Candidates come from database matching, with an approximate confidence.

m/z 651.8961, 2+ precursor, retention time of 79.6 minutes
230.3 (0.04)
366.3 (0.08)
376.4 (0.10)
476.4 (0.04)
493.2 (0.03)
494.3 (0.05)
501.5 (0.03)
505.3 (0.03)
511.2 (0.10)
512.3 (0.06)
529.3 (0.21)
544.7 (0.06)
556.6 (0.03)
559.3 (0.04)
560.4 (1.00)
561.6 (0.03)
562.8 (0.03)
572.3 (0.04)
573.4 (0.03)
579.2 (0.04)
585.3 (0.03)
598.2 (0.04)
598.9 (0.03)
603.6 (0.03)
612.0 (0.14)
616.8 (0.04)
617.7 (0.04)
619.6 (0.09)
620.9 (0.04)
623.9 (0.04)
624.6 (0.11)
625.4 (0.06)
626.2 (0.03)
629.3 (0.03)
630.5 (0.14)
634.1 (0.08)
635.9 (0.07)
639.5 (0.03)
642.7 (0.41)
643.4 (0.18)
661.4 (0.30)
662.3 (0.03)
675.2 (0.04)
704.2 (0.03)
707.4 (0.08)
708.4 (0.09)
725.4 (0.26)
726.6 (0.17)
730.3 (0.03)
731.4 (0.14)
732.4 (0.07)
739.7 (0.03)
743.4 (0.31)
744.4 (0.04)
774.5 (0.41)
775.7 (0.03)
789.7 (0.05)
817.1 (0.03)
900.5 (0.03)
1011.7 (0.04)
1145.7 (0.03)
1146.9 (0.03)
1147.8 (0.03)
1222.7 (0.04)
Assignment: TITNVLTPSK(tmt) (99%)
Mods: a TMT 6/10/11-plex tag on K10
Formula: C55[13C]4H104N13[15N]O18
Monoisotopic mass: 1301.7758 Da
Cleavages seen: 5 of 9
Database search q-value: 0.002
Protein match: Rho-related protein rac1A (PAPYR_7226, A0ABQ8UJ44)
Protein positions: 201-210
Protein's organism: Paratrimastix pyriformis
Measured neutral mass: 1301.778 Da
Order taken from the database: T1-T3, N4-V5, P8-S9
Identified fragments: y1 (376.4) | y7++ (494.3) | b5-H2O (511.2) | b5 (529.3) | y3 (560.4) | prec-H2O++ (642.7) | y4 (661.4) | y4 iso1 (662.3) | b7-H2O (725.4) | b7 (743.4) | b7 iso1 (744.4) | y5 (774.5) | y5 iso1 (775.7)

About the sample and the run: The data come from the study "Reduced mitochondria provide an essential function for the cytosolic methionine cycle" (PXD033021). The sample was obtained from Paratrimastix pyriformis. The enzyme used for digestion was trypsin. For these measurements the instrument was Orbitrap Fusion and fragmentation was done by CID. Fragment m/z values are accurate only to about 0.5.